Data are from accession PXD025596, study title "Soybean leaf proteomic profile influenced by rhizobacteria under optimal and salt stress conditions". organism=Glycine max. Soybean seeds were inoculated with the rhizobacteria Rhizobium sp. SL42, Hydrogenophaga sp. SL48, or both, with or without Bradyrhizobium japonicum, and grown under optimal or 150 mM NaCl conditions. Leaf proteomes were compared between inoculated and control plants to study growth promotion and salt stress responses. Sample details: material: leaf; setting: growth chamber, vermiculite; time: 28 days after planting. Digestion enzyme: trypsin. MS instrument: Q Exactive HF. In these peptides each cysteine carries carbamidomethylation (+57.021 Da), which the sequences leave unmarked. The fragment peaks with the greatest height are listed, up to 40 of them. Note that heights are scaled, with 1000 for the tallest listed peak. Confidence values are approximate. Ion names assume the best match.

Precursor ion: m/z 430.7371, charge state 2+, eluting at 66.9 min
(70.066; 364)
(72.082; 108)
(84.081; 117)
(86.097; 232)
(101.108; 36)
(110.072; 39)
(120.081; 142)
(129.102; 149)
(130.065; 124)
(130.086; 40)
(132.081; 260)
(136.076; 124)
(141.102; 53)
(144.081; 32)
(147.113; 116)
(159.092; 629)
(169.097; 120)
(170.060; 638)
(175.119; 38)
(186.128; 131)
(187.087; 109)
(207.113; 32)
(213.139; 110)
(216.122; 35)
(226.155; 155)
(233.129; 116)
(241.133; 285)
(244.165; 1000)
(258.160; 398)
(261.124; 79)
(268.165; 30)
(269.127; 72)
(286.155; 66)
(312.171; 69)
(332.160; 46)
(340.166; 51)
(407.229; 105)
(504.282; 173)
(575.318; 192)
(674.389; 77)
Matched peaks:
70.066 imm P
72.082 imm V
84.081 imm K-NH3
101.108 imm K
129.102 y1-H2O
130.086 y1-NH3
136.076 imm Y
141.102 internal-AP-CO
147.113 y1
159.092 imm W
169.097 internal-AP
226.155 y2-H2O
233.129 internal-PY-CO
244.165 y2
258.160 a2
261.124 internal-PY
268.165 internal-VAP
286.155 b2
332.160 internal-APY
407.229 y3
504.282 y4
575.318 y5
674.389 y6
Ranked matches:
1. WVAPYPK, confident, 99%
Calculated monoisotopic mass: 859.4592 Da | Mass error: +0.5 ppm | Share of listed intensity explained: 64% | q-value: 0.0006 | Residues whose order the peaks leave open: none